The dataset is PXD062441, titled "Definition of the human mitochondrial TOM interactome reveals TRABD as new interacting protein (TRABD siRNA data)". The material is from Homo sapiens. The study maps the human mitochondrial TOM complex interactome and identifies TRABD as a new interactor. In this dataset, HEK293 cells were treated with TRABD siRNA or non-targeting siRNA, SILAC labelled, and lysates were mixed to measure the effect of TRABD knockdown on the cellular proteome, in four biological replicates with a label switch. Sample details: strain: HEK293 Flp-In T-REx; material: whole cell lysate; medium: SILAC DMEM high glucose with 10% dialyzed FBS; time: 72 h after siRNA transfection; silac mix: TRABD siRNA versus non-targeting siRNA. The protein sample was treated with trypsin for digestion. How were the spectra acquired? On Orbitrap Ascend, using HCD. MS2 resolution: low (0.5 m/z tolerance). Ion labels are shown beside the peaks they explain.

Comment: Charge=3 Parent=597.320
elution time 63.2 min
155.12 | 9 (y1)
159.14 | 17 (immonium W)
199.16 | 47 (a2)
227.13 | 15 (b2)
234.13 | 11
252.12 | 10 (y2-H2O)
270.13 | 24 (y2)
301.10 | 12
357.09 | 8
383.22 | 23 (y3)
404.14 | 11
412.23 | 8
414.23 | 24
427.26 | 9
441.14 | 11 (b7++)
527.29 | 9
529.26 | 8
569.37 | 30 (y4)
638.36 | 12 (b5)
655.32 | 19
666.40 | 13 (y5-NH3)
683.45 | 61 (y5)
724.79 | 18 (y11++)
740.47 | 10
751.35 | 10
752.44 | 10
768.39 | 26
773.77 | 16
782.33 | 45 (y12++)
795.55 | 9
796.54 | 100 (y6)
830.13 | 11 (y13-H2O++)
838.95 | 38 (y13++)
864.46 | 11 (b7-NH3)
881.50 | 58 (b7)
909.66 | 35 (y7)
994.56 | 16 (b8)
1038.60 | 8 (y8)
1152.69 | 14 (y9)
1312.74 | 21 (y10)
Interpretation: ILDK(+8)C(cam)NEIINWLDK(+8)
Match confidence: 0.99
Cleavages seen: 13 of 13; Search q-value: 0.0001; Protein match: Heat shock cognate 71 kDa protein (HSPA8, P11142); Location: 570-583